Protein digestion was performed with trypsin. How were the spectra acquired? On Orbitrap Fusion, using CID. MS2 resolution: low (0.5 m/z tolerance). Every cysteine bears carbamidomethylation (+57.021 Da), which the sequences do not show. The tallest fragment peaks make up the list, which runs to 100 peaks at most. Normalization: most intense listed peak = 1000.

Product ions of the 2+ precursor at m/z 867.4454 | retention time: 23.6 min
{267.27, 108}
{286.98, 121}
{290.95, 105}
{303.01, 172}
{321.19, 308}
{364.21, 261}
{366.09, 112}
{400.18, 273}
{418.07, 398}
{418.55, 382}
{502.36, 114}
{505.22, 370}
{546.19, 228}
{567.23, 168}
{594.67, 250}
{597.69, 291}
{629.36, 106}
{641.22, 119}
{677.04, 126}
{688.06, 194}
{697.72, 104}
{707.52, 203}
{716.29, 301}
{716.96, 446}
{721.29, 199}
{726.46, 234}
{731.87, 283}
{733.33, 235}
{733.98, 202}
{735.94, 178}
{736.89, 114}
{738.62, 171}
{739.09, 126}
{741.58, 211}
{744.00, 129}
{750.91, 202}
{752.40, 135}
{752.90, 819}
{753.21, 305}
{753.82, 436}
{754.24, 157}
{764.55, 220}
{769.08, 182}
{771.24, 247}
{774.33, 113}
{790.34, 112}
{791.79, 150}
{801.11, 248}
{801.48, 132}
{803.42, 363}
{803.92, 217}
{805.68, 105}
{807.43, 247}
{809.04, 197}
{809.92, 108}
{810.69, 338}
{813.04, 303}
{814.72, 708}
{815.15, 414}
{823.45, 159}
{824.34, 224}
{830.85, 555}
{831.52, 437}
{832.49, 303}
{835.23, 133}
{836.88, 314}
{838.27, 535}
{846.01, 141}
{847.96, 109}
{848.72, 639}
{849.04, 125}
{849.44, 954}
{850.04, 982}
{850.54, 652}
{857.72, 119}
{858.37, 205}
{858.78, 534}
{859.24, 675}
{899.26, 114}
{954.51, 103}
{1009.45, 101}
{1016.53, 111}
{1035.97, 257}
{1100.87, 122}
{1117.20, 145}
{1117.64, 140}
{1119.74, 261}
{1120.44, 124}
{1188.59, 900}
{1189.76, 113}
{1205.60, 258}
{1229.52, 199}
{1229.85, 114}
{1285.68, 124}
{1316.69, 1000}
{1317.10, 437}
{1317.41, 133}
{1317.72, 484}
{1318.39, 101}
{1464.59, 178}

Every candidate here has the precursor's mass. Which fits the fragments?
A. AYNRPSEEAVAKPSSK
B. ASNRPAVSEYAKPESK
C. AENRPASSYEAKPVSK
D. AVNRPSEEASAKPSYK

A - AYNRPSEEAVAKPSSK. The matched b and y ions number 14 for A, 4 for B, 6 for C and 3 for D.

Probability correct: 0.98
Assignments: 321.19 is y(3)+ or a(3)+; 418.07 is y(4)+; 505.22 is b(4)+; 546.19 is y(5)+; 716.29 is y(7)+; 790.34 is a(7)+; 801.48 is b(7)-NH3+; 858.78 is p-H2O++; 1117.64 is b(10)+; 1188.59 is b(11)+; 1189.76 is b(11)+ isotope; 1229.52 is y(12)+; 1316.69 is b(12)+